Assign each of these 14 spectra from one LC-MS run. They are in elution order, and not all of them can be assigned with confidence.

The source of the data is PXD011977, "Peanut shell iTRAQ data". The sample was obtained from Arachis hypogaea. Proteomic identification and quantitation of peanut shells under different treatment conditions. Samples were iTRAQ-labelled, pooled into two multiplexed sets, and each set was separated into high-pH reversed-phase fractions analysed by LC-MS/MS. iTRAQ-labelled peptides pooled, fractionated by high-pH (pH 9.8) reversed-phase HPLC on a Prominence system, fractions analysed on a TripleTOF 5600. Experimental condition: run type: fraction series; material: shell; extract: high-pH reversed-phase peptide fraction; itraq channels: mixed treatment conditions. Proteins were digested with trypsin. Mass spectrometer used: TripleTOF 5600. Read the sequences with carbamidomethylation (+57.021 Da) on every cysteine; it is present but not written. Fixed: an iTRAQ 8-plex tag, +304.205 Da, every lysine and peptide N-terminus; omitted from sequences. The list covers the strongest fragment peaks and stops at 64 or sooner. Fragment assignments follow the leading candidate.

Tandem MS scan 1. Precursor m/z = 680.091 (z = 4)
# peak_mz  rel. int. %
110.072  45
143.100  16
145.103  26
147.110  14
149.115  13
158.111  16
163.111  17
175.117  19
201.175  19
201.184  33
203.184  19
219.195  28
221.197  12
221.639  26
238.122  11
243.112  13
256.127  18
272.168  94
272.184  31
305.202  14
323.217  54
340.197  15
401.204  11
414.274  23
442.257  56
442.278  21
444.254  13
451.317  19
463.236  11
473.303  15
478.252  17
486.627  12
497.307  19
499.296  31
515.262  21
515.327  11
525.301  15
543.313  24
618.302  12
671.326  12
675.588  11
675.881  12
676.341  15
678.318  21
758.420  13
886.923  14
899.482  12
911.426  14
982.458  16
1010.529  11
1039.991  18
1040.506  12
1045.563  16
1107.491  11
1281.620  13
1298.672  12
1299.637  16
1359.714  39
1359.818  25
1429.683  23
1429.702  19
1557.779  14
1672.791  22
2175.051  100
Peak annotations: -
Top hit: not identified

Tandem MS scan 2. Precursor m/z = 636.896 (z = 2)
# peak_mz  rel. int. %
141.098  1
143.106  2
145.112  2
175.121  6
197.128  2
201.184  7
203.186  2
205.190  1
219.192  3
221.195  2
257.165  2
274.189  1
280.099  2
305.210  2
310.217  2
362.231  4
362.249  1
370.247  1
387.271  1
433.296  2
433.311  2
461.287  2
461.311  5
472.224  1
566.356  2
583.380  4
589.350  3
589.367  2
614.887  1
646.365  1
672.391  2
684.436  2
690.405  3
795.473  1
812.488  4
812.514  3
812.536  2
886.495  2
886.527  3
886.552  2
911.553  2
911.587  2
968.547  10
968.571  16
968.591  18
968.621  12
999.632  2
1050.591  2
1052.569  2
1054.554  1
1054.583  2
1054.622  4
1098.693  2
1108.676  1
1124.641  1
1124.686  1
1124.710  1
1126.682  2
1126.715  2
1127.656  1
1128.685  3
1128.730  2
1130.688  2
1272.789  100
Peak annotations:
* 175.121 = y1 +R
* 274.189 = y2 +V
* 387.271 = y3 +I
* 684.436 = y6 +TPV
* 812.488 = y7 +Q
* 911.553 = y8 +V
* 362.231 = b1 +G
* 461.311 = b2 +V
* 589.367 = b3 +Q
* 690.405 = b4 +T
* 886.527 = b6 +PV
* 999.632 = b7 +I
* 1098.693 = b8 +V
* 257.165 = y2-NH3
* 370.247 = y3-NH3
* 566.356 = y5-NH3
* 795.473 = y7-NH3
* 672.391 = b4-H2O
* 433.311 = a2
* 1272.789 = parent
* 305.210 = cleaved tag
Top hit: GVQTPVIVR (prob. 99%)

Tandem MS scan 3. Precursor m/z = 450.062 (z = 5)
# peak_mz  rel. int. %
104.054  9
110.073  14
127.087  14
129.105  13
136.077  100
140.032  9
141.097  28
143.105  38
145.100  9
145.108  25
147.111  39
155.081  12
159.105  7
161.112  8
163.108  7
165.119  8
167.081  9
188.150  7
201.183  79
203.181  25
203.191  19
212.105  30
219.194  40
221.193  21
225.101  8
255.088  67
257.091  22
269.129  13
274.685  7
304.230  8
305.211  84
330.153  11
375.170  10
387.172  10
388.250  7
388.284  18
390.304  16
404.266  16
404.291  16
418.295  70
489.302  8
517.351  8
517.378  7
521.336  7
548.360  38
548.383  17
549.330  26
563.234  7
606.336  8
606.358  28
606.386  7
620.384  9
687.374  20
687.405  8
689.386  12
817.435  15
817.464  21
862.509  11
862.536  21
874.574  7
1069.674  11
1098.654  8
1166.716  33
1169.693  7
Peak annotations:
* 1069.674 = y4
* 1166.716 = y5 +P
* 418.295 = b1 +I
* 549.330 = b2 +M
* 606.358 = b3 +G
* 817.464 = b5 +PN
* 390.304 = a1
* 521.336 = a2
* 104.054 = Imm-M
* 136.077 = Imm-Y
* 305.211 = cleaved tag
Top hit: IMGPNYVPGEKK selected as M+1 (prob. 85%); IMGPN[Deamidated]YVPGEKK (prob. 15%)
The extra dalton could be deamidation or an isotope peak.

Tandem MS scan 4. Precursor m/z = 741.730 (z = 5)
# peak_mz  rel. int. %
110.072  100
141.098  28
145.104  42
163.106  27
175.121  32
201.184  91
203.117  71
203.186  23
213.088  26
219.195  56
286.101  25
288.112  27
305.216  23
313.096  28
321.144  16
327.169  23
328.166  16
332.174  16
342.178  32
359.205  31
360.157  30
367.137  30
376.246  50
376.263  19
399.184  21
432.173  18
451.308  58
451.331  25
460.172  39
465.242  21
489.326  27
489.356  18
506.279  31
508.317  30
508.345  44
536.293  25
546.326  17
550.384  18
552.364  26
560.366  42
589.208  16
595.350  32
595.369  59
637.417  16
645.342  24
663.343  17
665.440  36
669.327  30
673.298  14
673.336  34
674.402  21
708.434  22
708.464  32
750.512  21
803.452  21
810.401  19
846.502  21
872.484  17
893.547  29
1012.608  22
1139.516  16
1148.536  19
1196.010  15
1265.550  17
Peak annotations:
* 175.121 = y1 +R
* 359.205 = y3 +PS
* 506.279 = y4 +F
* 669.327 = y5 +Y
* 1196.010 = y19(2+)
* 465.242 = b1 +C
* 673.336 = b3 +AH
* 810.401 = b4 +H
* 342.178 = y3-NH3
* 328.166 = b3-H2O(2+)
* 645.342 = a3
* 110.072 = Imm-H
Top hit: CAHHNNHHDGFMNFMHRDEEVNYFPSR selected as M+2 (prob. 60%); CAHHN[Deamidated]NHHDGFMNFMHRDEEVNYFPSR selected as M+1 (prob. 10%); CAHHNN[Deamidated]HHDGFMNFMHRDEEVNYFPSR selected as M+1 (prob. 10%); CAHHNNHHDGFMNFMHRDEEVN[Deamidated]YFPSR selected as M+1 (prob. 5%); something unlisted (prob. 15%)
The extra dalton could be deamidation or an isotope peak.

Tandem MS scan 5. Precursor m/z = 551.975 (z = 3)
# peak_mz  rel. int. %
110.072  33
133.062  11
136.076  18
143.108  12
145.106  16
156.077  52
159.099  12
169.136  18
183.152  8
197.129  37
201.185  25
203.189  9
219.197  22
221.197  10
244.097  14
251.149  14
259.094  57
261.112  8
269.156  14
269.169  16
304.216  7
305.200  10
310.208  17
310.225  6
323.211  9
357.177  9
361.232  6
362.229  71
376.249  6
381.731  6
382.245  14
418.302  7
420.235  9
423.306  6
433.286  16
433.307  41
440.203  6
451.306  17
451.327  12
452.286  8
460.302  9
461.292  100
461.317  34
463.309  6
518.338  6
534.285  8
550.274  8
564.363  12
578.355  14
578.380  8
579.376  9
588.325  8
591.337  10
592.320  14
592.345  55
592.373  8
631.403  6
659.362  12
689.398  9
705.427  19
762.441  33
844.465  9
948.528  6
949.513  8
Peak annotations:
* 156.077 = y1 +H
* 269.156 = y2 +L
* 382.245 = y3 +I
* 578.355 = y5 +PV
* 949.513 = y9
* 362.229 = b1 +G
* 592.345 = b3 +VM
* 705.427 = b4 +L
* 762.441 = b5 +G
* 948.528 = b7 +AD
* 251.149 = y2-H2O
* 689.398 = y6-NH3
* 588.325 = y11-H2O(2+)
* 433.307 = a2
* 357.177 = int(LGAD)
* 110.072 = Imm-H
Top hit: GVMLGADQPVILH (prob. 99%)

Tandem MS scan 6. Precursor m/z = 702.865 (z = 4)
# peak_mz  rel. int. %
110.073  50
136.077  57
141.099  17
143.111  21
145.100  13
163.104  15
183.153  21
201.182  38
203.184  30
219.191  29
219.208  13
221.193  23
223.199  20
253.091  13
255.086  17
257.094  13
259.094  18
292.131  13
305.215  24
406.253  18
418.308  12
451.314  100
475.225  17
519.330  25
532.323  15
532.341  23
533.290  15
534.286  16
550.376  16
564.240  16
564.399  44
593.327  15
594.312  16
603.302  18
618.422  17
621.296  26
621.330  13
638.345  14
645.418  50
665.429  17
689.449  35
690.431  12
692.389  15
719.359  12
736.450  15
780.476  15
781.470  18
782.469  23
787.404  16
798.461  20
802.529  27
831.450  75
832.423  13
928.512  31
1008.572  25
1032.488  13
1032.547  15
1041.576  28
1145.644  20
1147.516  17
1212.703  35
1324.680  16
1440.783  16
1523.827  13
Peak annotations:
* 451.314 = y1 +K
* 564.399 = y2 +I
* 798.461 = y4 +SM[Oxidation]
* 534.286 = b2 +DN
* 831.450 = b5 +SPL
* 928.512 = b6 +P
* 1041.576 = b7 +I
* 603.302 = b3-H2O
* 593.327 = a3
* 136.077 = Imm-Y
Top hit: DNSPLPIAAYQVSGEYSM[Oxidation]IK selected as M+1 (prob. 70%); DNSPLPIAAYQ[Deamidated]VSGEYSM[Oxidation]IK (prob. 15%); something unlisted (prob. 15%)
The extra dalton could be deamidation or an isotope peak.

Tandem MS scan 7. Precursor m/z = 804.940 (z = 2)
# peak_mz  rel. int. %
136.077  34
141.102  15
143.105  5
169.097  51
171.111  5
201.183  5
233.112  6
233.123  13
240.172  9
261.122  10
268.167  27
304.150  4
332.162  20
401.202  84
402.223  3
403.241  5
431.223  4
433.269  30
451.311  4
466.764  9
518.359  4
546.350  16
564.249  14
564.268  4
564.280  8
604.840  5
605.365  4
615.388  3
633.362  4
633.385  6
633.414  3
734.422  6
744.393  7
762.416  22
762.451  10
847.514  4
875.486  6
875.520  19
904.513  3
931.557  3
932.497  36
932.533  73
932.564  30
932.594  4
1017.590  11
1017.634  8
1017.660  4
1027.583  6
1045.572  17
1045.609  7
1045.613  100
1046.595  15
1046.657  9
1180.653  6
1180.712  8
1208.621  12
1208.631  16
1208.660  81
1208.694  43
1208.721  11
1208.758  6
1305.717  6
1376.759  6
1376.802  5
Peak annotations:
* 233.112 = y2 +VD
* 304.150 = y3 +A
* 401.202 = y4 +P
* 564.268 = y5 +Y
* 433.269 = b1 +Q
* 546.350 = b2 +I
* 633.385 = b3 +S
* 762.416 = b4 +E
* 875.520 = b5 +L
* 932.533 = b6 +G
* 1045.613 = b7 +I
* 1208.694 = b8 +Y
* 1305.717 = b9 +P
* 1376.759 = b10 +A
* 615.388 = b3-H2O
* 518.359 = a2
* 847.514 = a5
* 141.102 = int(PA-CO)
* 169.097 = int(PA)
* 171.111 = int(LG)
* 261.122 = int(YP)
* 268.167 = int(PAV)
* 332.162 = int(YPA)
* 136.077 = Imm-Y
Top hit: QISELGIYPAVD (prob. 99%)

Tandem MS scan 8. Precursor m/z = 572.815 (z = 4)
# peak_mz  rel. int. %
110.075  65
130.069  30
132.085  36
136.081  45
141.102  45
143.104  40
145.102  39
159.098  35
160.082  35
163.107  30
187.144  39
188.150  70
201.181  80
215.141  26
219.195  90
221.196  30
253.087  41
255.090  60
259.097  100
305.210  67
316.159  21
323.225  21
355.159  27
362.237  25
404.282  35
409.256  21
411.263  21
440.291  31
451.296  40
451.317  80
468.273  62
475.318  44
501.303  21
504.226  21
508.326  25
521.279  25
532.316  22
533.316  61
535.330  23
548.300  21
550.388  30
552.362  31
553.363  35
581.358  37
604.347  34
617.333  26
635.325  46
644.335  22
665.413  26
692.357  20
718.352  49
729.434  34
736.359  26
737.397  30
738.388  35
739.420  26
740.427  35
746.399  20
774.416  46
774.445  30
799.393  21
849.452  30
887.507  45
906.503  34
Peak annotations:
* 451.317 = y1 +K
* 552.362 = y2 +T
* 740.427 = y4 +GM
* 521.279 = b2 +TN[Deamidated]
* 635.325 = b3 +N
* 736.359 = b4 +T
* 849.452 = b5 +L
* 535.330 = y2-NH3
* 604.347 = y9-H2O(2+)
* 718.352 = b4-H2O
* 305.210 = cleaved tag
Top hit: TN[Deamidated]NTLTIIDSGIGMTK (prob. 55%); TNN[Deamidated]TLTIIDSGIGMTK (prob. 15%); something unlisted (prob. 30%)
Too few site-determining ions to place the modification firmly.

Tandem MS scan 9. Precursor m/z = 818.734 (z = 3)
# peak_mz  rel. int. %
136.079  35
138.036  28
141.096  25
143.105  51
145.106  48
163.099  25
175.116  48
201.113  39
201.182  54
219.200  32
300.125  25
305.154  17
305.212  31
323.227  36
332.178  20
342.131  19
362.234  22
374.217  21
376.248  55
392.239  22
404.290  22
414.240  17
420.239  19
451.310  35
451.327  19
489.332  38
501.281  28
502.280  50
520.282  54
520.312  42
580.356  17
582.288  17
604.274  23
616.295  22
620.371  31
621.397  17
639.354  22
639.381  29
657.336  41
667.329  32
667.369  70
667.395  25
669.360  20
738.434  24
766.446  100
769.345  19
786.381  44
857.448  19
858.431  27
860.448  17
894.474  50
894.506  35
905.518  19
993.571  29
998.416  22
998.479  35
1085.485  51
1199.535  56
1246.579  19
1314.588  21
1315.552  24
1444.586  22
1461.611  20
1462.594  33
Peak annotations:
* 175.116 = y1 +R
* 657.336 = y5
* 786.381 = y6 +E
* 1085.485 = y9 +SPD
* 1199.535 = y10 +N
* 392.239 = b1 +S
* 520.312 = b2 +Q
* 667.369 = b3 +F
* 766.446 = b4 +V
* 894.506 = b5 +Q
* 993.571 = b6 +V
* 769.345 = y6-NH3
* 639.381 = a3
* 342.131 = int(PDE)
* 305.212 = cleaved tag
Top hit: SQFVQVFNNSPDETAYFR selected as M+1 (prob. 45%); SQFVQVFN[Deamidated]NSPDETAYFR (prob. 40%); something unlisted (prob. 15%)
The extra dalton could be deamidation or an isotope peak.

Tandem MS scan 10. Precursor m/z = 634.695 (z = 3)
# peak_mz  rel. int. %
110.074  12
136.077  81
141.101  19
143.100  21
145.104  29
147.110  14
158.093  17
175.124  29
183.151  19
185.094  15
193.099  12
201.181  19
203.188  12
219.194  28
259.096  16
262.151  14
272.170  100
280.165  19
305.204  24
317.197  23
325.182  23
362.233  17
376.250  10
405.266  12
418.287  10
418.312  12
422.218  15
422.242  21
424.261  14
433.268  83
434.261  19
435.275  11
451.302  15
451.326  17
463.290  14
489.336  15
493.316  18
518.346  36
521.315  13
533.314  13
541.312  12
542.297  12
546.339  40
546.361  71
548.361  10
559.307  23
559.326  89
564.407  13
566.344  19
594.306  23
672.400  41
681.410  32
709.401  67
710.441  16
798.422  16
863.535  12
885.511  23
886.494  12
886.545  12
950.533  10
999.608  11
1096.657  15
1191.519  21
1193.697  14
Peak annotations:
* 262.151 = y2 +SR
* 559.326 = y5 +PSL
* 280.165 = y5(2+)
* 672.400 = y6 +L
* 886.494 = y8 +N[Deamidated]V
* 1096.657 = y10 +PI
* 1193.697 = y11 +P
* 433.268 = b1 +Q
* 546.361 = b2 +I
* 158.093 = y1-NH3
* 541.312 = y5-H2O
* 542.297 = y5-NH3
* 885.511 = b5-H2O
* 681.410 = a3
* 136.077 = Imm-Y
Top hit: QIYPPIN[Deamidated]VLPSLSR (prob. 75%); QIYPPINVLPSLSR selected as M+1 (prob. 10%); something unlisted (prob. 15%)
The extra dalton could be deamidation or an isotope peak.

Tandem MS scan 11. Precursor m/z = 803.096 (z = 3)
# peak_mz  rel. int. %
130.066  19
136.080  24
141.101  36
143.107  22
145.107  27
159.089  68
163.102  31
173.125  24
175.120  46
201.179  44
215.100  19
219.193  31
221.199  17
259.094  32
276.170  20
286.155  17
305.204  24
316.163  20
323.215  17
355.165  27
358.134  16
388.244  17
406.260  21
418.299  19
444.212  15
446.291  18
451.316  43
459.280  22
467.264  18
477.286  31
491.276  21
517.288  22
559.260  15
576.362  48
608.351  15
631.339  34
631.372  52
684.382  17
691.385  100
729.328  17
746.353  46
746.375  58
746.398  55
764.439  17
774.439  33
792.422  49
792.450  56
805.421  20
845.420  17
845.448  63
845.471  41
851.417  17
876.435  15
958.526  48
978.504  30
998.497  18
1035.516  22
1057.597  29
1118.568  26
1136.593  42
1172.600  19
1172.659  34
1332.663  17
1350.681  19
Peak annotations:
* 175.120 = y1 +R
* 276.170 = y2 +T
* 746.375 = y7
* 845.448 = y8 +V
* 958.526 = y9 +L
* 1057.597 = y10 +V
* 406.260 = b1 +T
* 576.362 = b3 +AV
* 691.385 = b4 +D
* 792.450 = b5 +T
* 978.504 = b6 +W
* 1136.593 = b8 +GT
* 1350.681 = b10 +VD
* 459.280 = b2-H2O
* 774.439 = b5-H2O
* 1118.568 = b8-H2O
* 1332.663 = b10-H2O
* 764.439 = a5
* 358.134 = int(N[Deamidated]NAG)
* 159.089 = Imm-W
Top hit: TAVDTWGTVDVLVN[Deamidated]NAGITR (prob. 85%); TAVDTWGTVDVLVNN[Deamidated]AGITR (prob. 10%)
Too few site-determining ions to place the modification firmly.

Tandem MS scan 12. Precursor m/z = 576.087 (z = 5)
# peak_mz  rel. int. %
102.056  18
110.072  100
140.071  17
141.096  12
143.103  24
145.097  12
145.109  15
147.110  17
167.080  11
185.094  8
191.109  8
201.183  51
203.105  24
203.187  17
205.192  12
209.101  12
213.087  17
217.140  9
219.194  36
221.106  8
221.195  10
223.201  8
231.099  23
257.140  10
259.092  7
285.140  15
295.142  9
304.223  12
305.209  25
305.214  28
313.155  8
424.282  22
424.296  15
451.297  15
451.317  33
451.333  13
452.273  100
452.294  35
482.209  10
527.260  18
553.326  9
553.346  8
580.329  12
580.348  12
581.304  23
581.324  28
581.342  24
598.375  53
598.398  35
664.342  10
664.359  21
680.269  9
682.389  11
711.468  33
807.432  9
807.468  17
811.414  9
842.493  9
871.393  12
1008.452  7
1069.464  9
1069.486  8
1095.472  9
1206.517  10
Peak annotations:
* 451.317 = y1 +K
* 711.468 = y3 +IF
* 452.273 = b1 +F
* 581.324 = b2 +E
* 811.414 = b4 +TE
* 664.359 = b3-H2O
* 424.282 = a1
* 553.326 = a2
* 527.260 = int(HFLE)
* 102.056 = Imm-E
* 110.072 = Imm-H
* 305.214 = cleaved tag
Top hit: FETEESN[Deamidated]GTAHFLEHMIFK (prob. 60%); FETEESNGTAHFLEHMIFK selected as M+1 (prob. 5%); something unlisted (prob. 35%)
The extra dalton could be deamidation or an isotope peak.

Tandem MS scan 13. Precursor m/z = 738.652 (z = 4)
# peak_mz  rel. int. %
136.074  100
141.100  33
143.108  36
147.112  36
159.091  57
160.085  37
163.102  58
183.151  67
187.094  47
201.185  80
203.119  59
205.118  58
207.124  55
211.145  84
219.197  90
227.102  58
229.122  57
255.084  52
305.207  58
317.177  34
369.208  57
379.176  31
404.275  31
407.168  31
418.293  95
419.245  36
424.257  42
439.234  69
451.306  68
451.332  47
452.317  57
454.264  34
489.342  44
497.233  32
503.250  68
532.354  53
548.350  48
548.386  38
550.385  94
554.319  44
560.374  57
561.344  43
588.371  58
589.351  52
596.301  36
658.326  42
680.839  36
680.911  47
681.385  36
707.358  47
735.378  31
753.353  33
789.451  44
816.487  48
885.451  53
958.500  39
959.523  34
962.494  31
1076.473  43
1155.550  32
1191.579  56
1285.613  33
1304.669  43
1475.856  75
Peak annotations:
* 550.385 = y2 +VK
* 418.293 = b1 +I
* 489.342 = b2 +A
* 560.374 = b3 +A
* 1191.579 = b8
* 1304.669 = b9 +L
* 136.074 = Imm-Y
* 159.091 = Imm-W
Top hit: IAAWN[Deamidated]SDQLPIYEPGLDNVVK (prob. 25%); IAAWNSDQ[Deamidated]LPIYEPGLDNVVK (prob. 10%); something unlisted (prob. 65%)
Too few site-determining ions to place the modification firmly.

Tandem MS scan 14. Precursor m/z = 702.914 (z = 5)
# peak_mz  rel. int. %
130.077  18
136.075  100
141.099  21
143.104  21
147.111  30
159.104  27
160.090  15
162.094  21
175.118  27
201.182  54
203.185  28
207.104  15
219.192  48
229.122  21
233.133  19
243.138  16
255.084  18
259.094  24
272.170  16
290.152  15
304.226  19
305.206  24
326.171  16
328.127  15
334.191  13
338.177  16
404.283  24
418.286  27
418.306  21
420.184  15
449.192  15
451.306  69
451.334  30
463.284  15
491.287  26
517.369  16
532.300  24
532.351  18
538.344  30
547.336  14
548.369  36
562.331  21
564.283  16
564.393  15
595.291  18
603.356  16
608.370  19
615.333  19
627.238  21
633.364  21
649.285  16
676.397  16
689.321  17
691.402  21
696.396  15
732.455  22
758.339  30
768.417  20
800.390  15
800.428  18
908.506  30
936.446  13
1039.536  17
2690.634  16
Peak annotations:
* 175.118 = y1 +R
* 338.177 = y2 +Y
* 595.291 = y4 +QE
* 758.339 = y5 +Y
* 491.287 = b1 +W
* 562.331 = b2 +A
* 633.364 = b3 +A
* 136.075 = Imm-Y
Top hit: WAAYAGPGGWNDPDMLEVGN[Deamidated]GGMTYQEYR (prob. 45%); WAAYAGPGGWNDPDMLEVGNGGMTYQEYR selected as M+1 (prob. 20%); WAAYAGPGGWN[Deamidated]DPDMLEVGNGGMTYQEYR (prob. 15%); something unlisted (prob. 20%)
The extra dalton could be deamidation or an isotope peak.